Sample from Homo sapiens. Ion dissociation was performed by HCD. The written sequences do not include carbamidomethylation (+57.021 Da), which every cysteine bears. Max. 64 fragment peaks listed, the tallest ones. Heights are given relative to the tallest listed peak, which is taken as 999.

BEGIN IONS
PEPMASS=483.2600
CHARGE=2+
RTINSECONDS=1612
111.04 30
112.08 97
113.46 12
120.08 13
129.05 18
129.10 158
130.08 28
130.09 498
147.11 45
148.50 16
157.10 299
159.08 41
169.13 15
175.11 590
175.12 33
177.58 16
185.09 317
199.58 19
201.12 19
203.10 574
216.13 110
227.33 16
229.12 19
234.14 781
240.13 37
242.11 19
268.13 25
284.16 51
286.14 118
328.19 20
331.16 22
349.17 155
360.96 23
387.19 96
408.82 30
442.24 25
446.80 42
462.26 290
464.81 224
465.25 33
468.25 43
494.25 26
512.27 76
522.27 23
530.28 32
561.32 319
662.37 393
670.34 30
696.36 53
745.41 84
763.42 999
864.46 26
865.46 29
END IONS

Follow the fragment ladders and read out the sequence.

The neutral mass is 964.505 Da for the 2+ precursor at m/z 483.2600.

The y-ion series, read from the C-terminus, with a start of 19.018 (water plus a proton):
y1 147.11: +128.09 = K
y2 234.14: +87.03 = S
y3 349.17: +115.03 = D
y4 462.26: +113.09 = L/I
y5 561.32: +99.06 = V
y6 662.37: +101.05 = T
y7 763.42: +101.05 = T
y8 864.46: +101.04 = T
Subtracting the last y ion from MH+: 101.05 = T

We match the spectrum to TTTTVIDSK, calculated mass 964.508 Da. Note that the steps do not separate L from I.

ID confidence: confident
Peaks accounted for:
y1-H2O 129.10
y1-NH3 130.09
y1 147.11
a2 175.11
b2-H2O 185.09
int(TV) 201.12
b2 203.10
y2-H2O 216.13
int(ID) 229.12
y2 234.14
b3-H2O 286.14
int(VID) 328.19
y3-H2O 331.16
y3 349.17
b4-H2O 387.19
y4 462.26
y5 561.32
y6 662.37
y7-H2O 745.41
y7 763.42
y8 864.46